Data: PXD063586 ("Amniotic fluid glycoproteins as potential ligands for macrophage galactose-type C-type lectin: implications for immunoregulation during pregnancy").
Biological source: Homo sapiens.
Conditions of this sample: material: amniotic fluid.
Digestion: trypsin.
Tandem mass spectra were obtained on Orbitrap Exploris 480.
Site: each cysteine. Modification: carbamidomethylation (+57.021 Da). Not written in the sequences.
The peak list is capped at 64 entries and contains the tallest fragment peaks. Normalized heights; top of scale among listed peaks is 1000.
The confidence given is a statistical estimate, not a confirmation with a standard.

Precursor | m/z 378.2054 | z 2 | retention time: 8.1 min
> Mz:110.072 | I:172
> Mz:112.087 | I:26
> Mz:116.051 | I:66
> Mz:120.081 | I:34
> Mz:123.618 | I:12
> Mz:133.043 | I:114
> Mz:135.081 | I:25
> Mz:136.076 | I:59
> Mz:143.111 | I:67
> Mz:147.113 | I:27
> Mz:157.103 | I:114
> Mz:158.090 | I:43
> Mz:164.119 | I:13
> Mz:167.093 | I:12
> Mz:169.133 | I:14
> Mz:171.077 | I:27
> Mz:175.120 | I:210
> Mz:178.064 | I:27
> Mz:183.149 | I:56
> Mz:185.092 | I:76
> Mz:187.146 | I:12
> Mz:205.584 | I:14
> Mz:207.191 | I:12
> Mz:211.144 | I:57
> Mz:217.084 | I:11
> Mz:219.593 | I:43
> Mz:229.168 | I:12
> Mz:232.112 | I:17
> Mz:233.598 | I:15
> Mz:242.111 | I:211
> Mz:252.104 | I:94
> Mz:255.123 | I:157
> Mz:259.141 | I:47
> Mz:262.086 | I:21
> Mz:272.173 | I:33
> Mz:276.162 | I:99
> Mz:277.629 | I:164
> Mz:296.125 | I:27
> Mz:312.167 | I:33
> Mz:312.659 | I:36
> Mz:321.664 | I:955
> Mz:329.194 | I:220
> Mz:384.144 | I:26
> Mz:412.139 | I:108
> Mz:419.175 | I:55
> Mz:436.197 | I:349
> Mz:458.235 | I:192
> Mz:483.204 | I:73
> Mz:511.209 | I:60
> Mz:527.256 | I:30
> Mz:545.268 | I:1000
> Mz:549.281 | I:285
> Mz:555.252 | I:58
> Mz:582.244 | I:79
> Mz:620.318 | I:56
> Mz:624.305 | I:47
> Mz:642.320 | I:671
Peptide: LPSEGPR
Confidence: high
Mods: none; Formula: C32H54N10O11; Precursor error: -1.5 ppm; From protein: Flavin reductase (NADPH) (BLVRB, P30043); Residues: 40-46
Assigned peaks:
mz,ion
545.27,y5
321.66,y6(2+)
642.32,y6
329.19,y3
175.12,y1
458.24,y4
185.09,internal PS
211.14,b2
183.15,a2
624.31,y6-H2O
312.66,y6-H2O(2+)
312.17,y3-NH3
272.17,y2
527.26,y5-H2O
112.09,imm R-NH3
217.08,internal SE